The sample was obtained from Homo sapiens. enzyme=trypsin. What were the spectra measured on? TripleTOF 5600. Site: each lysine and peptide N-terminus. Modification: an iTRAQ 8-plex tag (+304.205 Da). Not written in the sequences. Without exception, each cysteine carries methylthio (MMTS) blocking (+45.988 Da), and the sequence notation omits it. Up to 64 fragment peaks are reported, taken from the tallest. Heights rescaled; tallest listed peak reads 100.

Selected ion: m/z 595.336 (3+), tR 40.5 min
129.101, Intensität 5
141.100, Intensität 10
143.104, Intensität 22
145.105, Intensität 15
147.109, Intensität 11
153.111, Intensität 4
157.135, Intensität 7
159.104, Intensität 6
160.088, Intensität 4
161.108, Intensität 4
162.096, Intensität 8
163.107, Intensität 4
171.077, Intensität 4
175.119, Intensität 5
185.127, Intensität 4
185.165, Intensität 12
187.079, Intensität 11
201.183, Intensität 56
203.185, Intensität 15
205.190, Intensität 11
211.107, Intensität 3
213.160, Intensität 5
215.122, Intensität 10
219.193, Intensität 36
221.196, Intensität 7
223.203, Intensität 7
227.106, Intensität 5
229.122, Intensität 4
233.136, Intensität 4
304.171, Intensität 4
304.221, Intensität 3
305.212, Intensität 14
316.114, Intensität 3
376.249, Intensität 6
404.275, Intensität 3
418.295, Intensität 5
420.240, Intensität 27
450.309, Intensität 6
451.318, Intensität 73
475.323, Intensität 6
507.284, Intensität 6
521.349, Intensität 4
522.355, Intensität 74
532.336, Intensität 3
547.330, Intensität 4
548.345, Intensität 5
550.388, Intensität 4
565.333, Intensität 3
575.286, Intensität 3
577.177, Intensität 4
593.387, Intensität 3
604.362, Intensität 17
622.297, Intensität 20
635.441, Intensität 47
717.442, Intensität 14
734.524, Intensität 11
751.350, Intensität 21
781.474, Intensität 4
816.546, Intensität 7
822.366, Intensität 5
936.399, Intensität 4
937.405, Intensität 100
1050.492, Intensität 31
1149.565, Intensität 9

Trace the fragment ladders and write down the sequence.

Charge 3+ and m/z 595.336 put the neutral mass of the precursor at 1782.986 Da.

y-ion series, C-terminus onward, starting at 19.018 (water plus a proton):
y1 451.318: +432.300 = K(+304.21)
y2 522.355: +71.037 = A
y3 635.441: +113.086 = L/I
From the end of the y ladder to the whole peptide (MH+): 1148.55 = an unresolved gap

b series (read from the N-terminus; start 1.007, a proton):
b1 420.240: +419.233 = D with the terminal +304.21
b3 622.297: +202.057 = a gap that fits D + S (order open)
b4 751.350: +129.053 = E
b6 937.405: +186.055 = a gap that fits A + D, or E + G (order open)
b7 1050.492: +113.087 = L/I
b8 1149.565: +99.073 = V
Gap between the last b ion and the whole peptide (MH+, less water): 616.42 = an unresolved gap

Result: D[202.057]E[186.055]LVLAK, incomplete where a mass is shown. Mass does not tell L from I, so L stands for either.

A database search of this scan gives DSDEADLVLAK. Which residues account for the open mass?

Gap 202.057 -> SD (202.059)
Gap 186.055 -> AD (186.064)
The peptide's calculated mass is 1782.982 Da.

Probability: 0.99
Labelled peaks:
mz,ion
451.318,y1 +K
522.355,y2 +A
635.441,y3 +L
420.240,b1 +D
622.297,b3 +SD
751.350,b4 +E
937.405,b6 +AD
1050.492,b7 +L
1149.565,b8 +V
157.135,int(LA-28)
185.127,int(LA)
185.165,int(LV-28)
213.160,int(LV)
316.114,int(DEA)
305.212,tag ion